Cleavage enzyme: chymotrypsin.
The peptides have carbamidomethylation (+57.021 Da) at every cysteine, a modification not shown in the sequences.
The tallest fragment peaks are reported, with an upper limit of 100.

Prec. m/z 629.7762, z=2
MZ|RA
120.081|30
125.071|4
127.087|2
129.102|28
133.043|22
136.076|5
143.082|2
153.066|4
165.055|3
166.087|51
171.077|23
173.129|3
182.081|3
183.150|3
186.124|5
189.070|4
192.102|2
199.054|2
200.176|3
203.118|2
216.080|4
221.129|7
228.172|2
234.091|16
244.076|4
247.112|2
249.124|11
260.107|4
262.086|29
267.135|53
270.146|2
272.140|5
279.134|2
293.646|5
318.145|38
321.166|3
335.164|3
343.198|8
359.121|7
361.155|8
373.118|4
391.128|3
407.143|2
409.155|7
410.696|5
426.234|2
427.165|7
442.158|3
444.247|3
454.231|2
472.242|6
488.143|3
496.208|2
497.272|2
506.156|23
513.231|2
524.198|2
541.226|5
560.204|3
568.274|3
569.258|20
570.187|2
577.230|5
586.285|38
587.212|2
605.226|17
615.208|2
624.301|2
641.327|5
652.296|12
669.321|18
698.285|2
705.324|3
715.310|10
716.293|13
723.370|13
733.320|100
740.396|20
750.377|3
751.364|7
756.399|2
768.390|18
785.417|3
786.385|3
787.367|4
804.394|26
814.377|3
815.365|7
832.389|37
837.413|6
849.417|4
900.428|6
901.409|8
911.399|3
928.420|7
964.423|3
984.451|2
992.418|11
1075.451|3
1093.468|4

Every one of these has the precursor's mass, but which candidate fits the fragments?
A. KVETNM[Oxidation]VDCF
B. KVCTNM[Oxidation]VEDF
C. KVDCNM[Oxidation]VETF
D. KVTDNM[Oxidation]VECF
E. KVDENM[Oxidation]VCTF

KVDENM[Oxidation]VCTF, choice E. b and y ions matched to peaks: 3 for A, 3 for B, 6 for C, 6 for D and 12 for E.

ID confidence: near certain
Peak identities:
m/z 120.081: imm. F
m/z 133.043: imm. C(cam)
m/z 166.087: y1
m/z 200.176: a2
m/z 228.172: b2
m/z 234.091: int. NM[Oxidation]-CO
m/z 247.112: int. M[Oxidation]V
m/z 249.124: y2-H2O
m/z 260.107: int. VC
m/z 262.086: int. NM[Oxidation]
m/z 267.135: y2
m/z 293.646: b5^2
m/z 343.198: b3
m/z 359.121: int. DEN
m/z 361.155: int. NM[Oxidation]V
m/z 373.118: int. ENM[Oxidation]-H2O
m/z 391.128: int. ENM[Oxidation]
m/z 407.143: int. M[Oxidation]VC
m/z 409.155: y3-H2O
m/z 427.165: y3
m/z 444.247: a4
m/z 454.231: b4-H2O
m/z 472.242: b4
m/z 506.156: int. DENM[Oxidation]
m/z 568.274: b5-H2O
m/z 569.258: b5-NH3
m/z 586.285: b5
m/z 669.321: b6-CH4SO
m/z 705.324: a6
m/z 715.310: b6-H2O
m/z 716.293: b6-NH3
m/z 733.320: b6
m/z 768.390: b7-CH4SO
m/z 804.394: a7
m/z 814.377: b7-H2O
m/z 815.365: b7-NH3
m/z 832.389: b7
m/z 928.420: b8-CH4SO
m/z 964.423: a8
m/z 992.418: b8
m/z 1075.451: b9-H2O
m/z 1093.468: b9